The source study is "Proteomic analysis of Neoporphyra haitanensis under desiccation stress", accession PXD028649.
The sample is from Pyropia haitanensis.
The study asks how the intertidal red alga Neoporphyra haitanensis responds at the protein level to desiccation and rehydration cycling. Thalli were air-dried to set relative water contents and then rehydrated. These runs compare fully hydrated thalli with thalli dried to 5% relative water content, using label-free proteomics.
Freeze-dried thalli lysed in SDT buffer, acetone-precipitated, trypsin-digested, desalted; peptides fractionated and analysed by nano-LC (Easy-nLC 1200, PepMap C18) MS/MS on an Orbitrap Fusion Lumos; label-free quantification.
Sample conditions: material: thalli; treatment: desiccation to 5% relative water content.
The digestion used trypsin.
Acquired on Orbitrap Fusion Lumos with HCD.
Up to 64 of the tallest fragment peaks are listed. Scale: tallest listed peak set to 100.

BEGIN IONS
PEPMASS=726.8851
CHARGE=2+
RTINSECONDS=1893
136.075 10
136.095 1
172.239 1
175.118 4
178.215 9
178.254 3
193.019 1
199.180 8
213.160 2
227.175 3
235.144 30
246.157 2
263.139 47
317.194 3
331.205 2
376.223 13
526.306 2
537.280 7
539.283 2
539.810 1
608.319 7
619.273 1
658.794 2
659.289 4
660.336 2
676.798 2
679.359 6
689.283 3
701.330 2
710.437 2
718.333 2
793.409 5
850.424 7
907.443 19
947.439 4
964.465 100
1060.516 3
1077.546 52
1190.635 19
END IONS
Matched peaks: 964.465 [y11], 1077.546 [y12], 263.139 [b2], 235.144 [a2], 1190.635 [y13], 907.443 [y10], 376.223 [b3], 136.075 [imm. Y], 199.180 [int. IL-CO], 608.319 [y6], 850.424 [y9], 537.280 [y5], 679.359 [y7], 793.409 [y8], 175.118 [y1], 947.439 [y11-NH3], 227.175 [int. IL], 317.194 [y3], 1060.516 [y12-NH3], 539.283 [y12++], 246.157 [y2], 213.160 [int. VI]
Top candidate: YVILGGGNAAGYAAR (confident)
Elemental formula: C65H101N19O19
Calculated mass: 1451.7521 Da
Intensity explained: 89%
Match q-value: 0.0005
Protein: MDAR (A0A0A7TUT8)
Observed mass: 1451.756 Da
Order taken from the database: Y1-V2, G11-Y12